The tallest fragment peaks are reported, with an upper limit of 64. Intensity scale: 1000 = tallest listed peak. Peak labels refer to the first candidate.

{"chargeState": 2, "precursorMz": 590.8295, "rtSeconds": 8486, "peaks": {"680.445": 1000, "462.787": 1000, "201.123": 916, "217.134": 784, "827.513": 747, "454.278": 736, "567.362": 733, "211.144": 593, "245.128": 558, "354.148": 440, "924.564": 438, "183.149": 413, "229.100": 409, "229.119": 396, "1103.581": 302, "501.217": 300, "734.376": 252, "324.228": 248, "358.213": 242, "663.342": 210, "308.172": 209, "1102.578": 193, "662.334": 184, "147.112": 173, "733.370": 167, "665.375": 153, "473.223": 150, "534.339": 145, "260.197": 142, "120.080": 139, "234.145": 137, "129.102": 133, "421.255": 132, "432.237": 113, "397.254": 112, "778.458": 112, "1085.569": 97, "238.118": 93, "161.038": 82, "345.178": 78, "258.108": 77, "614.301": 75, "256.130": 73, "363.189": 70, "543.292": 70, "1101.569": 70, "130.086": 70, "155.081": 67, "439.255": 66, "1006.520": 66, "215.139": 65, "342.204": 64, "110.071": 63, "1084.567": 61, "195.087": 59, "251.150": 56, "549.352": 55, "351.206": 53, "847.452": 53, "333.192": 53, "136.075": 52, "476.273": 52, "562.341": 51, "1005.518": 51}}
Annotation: 147.112 -> y1 +K, 260.197 -> y2 +L, 397.254 -> y3 +H, 454.278 -> y4 +G, 567.362 -> y5 +I, 680.445 -> y6 +L, 827.513 -> y7 +F, 924.564 -> y8 +P, 462.787 -> y8++, 354.148 -> b3 +C[+39.9949]IP, 501.217 -> b4 +F, 614.301 -> b5 +L, 129.102 -> y1-H2O, 130.086 -> y1-NH3, 229.100 -> a2, 473.223 -> a4, 183.149 -> IP-CO internal, 195.087 -> GH internal, 211.144 -> IP internal, 217.134 -> PF-CO internal, 245.128 -> PF internal, 251.150 -> HL internal, 308.172 -> IGH internal, 358.213 -> IPF internal, 421.255 -> LIGH internal, 665.375 -> PFLIGH internal, 110.071 -> imm. H, 120.080 -> imm. F
Candidate sequences: {"C[+39.9949]IPFLIGHLK": 0.75}

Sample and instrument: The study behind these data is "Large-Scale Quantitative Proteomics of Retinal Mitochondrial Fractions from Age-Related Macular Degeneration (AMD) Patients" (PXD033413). Sampled organism(s): Homo sapiens. Sample details: material: retinal pigment epithelium, organelle-enriched fraction; clinical group: early AMD (Minnesota Grading System stage 2). Cleaved with trypsin. Tandem mass spectra were obtained on Orbitrap Fusion Lumos.